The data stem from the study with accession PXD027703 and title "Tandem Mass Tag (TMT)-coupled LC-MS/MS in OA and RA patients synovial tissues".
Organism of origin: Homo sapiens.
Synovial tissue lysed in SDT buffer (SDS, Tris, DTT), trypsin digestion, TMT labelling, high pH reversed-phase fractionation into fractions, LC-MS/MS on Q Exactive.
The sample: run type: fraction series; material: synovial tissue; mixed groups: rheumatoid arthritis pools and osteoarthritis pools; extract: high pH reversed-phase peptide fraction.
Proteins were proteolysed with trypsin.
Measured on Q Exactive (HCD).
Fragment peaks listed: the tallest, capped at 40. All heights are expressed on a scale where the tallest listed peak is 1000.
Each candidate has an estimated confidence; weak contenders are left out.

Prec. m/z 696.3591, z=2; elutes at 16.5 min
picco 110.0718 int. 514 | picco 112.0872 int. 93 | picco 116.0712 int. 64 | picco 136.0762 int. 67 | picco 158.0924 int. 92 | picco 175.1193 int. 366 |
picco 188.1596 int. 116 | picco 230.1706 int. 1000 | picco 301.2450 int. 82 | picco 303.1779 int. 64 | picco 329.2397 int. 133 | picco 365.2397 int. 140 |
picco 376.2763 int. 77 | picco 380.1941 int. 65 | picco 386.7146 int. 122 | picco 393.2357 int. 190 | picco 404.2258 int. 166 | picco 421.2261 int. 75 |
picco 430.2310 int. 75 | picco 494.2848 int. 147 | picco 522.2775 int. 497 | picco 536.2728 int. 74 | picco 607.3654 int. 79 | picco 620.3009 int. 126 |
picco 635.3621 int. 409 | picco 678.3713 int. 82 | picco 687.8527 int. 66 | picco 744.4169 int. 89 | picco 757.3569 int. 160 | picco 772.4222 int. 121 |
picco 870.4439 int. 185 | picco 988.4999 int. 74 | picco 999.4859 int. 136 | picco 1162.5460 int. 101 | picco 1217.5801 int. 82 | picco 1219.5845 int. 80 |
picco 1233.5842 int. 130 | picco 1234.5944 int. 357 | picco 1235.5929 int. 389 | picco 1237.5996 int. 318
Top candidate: (tmt)-YELHSETQR
Conf.: 99%
PTMs: a TMT 6/10/11-plex tag on the N-terminus | Elemental formula: C57[13C]4H95N16[15N]O20 | Calculated mass: 1390.7044 Da | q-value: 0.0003 | Taxon: Homo sapiens | Observed mass: 1390.704 Da | Order not fixed by the main ion series: none
Matched peaks:
  110.0718 imm(H)
  112.0872 imm(R-NH3)
  136.0762 imm(Y)
  158.0924 y1-NH3+
  175.1193 y1+
  230.1706 intact tag
  303.1779 y2+
  365.2397 a1+
  380.1941 internal ELH
  386.7146 b4++
  393.2357 b1+
  404.2258 y3+
  421.2261 b5-H2O++
  430.2310 b5++
  494.2848 a2+
  522.2775 b2+
  536.2728 b7-H2O++
  607.3654 a3+
  620.3009 y5+
  635.3621 b3+
  687.8527 parent-NH3++
  757.3569 y6+
  772.4222 b4+
  870.4439 y7+
  988.4999 b6+
  999.4859 y8+